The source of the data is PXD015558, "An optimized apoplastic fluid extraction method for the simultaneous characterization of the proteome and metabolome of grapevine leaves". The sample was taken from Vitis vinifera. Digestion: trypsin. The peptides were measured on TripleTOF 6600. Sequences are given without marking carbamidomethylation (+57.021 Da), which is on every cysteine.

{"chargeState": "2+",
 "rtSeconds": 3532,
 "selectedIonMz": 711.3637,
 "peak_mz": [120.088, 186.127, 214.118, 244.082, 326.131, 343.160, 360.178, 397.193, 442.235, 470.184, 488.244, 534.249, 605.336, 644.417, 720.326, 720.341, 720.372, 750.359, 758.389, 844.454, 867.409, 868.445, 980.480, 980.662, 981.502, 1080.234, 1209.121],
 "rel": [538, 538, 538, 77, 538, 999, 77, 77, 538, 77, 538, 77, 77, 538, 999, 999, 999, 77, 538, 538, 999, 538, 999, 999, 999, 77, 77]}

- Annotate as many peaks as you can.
  y5 at 720.34, y6 at 867.41, y7 at 980.48, b2 at 214.12, b3 at 343.16, b4 at 442.24, b3-NH3 at 326.13, a2 at 186.13

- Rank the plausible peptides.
  VNEVIFWFDRP (0.99)

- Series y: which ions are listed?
  y5, y6 and y7.

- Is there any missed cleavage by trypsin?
  Count: 0.